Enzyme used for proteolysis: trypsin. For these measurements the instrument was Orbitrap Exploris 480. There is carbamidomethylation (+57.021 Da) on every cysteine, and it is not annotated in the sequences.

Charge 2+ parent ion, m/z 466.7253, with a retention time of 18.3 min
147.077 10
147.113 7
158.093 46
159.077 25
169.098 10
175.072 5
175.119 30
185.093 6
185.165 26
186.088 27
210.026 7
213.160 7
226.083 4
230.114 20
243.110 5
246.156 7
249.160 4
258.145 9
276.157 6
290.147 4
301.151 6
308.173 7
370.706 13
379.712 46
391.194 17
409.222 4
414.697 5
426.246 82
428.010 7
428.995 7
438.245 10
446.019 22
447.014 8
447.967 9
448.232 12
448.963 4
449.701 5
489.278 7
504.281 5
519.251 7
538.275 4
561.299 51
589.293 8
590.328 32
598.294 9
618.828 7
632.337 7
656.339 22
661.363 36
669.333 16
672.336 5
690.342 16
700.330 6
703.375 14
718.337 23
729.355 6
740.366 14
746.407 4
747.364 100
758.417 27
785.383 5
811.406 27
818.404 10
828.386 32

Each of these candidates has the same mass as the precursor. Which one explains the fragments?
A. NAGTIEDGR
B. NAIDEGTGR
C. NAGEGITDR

C, that is, NAGEGITDR.

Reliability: 0.99
Matched peaks: 175.119 is y1, 290.147 is y2, 391.194 is y3, 504.281 is y4, 561.299 is y5, 690.342 is y6, 747.364 is y7, 818.404 is y8, 186.088 is b2, 243.110 is b3, 672.336 is y6-18, 729.355 is y7-18, 226.083 is b3-17, 158.093 is a2